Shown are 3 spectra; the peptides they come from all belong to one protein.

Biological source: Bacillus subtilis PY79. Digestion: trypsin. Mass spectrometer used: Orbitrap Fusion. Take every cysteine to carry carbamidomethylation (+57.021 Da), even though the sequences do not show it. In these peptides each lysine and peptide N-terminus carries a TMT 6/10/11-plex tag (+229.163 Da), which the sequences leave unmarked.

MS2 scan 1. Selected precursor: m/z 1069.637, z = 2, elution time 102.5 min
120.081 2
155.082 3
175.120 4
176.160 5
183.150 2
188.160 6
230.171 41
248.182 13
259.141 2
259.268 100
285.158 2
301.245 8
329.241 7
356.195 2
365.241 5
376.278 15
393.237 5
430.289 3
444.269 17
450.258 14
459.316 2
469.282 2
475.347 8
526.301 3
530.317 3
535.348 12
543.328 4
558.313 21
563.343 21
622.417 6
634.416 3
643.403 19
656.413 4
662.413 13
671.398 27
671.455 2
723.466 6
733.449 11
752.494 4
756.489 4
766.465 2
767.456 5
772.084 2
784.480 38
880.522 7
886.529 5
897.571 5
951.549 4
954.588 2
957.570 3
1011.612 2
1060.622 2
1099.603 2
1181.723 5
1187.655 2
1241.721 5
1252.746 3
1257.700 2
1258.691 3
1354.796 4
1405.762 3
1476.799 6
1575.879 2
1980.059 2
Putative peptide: VDNLIIGGGLAYTFVK, 99%
Identified fragments: {"intact tag": 230.171, "b5": 784.480, "b4": 671.398, "b3": 558.313, "a4": 643.403, "b2": 444.269, "y1": 376.278, "y2": 475.347, "a1": 301.245, "b1": 329.241, "y3": 622.417, "y4": 723.466, "b10": 1181.723, "b6": 897.571, "b5-NH3": 767.456, "y10": 1241.721, "y5": 886.529, "y11": 1354.796, "a5": 756.489, "a3": 530.317, "y6": 957.570, "b11": 1252.746, "b8": 1011.612, "b5-H2O": 766.465, "immonium F": 120.081, "b7": 954.588, "int IGGG": 285.158}
Further peaks fit a co-eluting peptide: YGLVAFASSLDQIGPITR (2+, m/z 1069.10): y1 175.120, b2 450.258, y5 543.328, b3 563.343, y6 656.413, b4 662.413, b5 733.449, b6 880.522

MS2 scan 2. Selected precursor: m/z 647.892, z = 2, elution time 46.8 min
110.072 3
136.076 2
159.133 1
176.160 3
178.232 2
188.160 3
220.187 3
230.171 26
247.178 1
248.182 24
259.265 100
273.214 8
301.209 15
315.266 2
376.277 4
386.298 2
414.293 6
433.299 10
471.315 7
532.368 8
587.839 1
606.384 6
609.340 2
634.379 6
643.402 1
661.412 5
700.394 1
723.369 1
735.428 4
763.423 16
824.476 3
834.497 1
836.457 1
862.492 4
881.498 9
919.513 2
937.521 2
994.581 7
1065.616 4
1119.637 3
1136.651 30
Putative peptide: ALGYEVGK, 99%
Identified fragments: {"intact tag": 230.171, "b5": 763.423, "b1": 301.209, "y2": 433.299, "y6": 881.498, "a1": 273.214, "y3": 532.368, "b3": 471.315, "y7": 994.581, "b2": 414.293, "b4": 634.379, "a4": 606.384, "y4": 661.412, "a5": 735.428, "b6": 862.492, "y1": 376.277, "y5": 824.476, "a2": 386.298, "immonium Y": 136.076, "b7": 919.513, "y4-H2O": 643.402, "a6": 834.497}

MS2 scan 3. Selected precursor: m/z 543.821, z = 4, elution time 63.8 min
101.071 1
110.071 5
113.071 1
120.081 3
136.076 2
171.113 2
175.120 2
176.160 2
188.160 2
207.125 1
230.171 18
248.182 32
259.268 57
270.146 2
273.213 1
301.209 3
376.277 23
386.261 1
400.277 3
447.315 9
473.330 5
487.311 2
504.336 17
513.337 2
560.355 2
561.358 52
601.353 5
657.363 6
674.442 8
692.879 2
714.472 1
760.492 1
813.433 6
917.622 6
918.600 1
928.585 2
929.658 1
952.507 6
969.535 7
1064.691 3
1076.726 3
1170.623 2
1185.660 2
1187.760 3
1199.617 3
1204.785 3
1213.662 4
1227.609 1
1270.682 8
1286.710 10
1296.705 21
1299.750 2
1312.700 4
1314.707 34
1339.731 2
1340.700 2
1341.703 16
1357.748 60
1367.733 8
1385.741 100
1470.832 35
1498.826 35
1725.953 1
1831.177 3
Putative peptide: AVSNPDRPFTAIIGGAK, 99%
Identified fragments: {"b11": 1385.741, "a11": 1357.748, "y4": 561.358, "a12": 1470.832, "b12": 1498.826, "b10": 1314.707, "y1": 376.277, "b10-H2O": 1296.705, "intact tag": 230.171, "y3": 504.336, "a10": 1286.710, "y2": 447.315, "b11-H2O": 1367.733, "y5": 674.442, "b7": 969.535, "b6": 813.433, "b7-NH3": 952.507, "b4": 601.353, "b9": 1213.662, "b2": 400.277, "b1": 301.209, "immonium F": 120.081, "b3": 487.311, "a9": 1185.660, "int IG": 171.113, "a1": 273.213, "b15": 1725.953}

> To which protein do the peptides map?
Phosphoglycerate kinase (pgk, P40924).

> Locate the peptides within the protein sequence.
AVSNPDRPFTAIIGGAK (181-197), VDNLIIGGGLAYTFVK (212-227), ALGYEVGK (228-235).

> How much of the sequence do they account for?
10% of the sequence (41 out of 394 residues).